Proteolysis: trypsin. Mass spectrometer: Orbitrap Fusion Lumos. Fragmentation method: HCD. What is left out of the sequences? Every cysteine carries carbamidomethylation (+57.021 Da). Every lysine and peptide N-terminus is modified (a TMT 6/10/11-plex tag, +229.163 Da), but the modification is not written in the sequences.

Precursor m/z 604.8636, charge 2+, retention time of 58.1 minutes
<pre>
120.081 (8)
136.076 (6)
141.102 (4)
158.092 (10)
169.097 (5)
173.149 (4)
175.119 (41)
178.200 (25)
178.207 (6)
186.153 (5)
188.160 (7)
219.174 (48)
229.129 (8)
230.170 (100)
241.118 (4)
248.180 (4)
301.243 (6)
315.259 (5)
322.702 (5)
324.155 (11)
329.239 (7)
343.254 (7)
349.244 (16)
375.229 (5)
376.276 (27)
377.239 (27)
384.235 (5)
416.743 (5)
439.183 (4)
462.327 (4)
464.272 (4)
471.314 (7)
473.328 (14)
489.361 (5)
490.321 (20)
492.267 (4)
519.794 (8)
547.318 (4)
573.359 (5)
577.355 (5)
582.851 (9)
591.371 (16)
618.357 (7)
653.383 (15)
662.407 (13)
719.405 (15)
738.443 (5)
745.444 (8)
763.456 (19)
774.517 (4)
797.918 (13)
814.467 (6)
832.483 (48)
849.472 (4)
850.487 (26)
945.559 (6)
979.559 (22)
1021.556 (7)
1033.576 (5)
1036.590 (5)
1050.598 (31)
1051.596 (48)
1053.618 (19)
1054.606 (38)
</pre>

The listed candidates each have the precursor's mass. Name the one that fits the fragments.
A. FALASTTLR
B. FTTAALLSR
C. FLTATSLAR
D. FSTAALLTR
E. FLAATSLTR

Final answer: C, FLTATSLAR.

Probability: 0.99
Explained peaks:
y1 175.119
y5 547.318
y6 618.357
y7 719.405
y8 832.483
y8^2 416.743
b1 377.239
b2 490.321
b3 591.371
b4 662.407
b5 763.456
b6 850.487
y1-NH3 158.092
y2-NH3 229.129
b3-H2O 573.359
b5-H2O 745.444
b7-H2O 945.559
a1 349.244
a2 462.327
imm. F 120.081
cleaved tag 230.170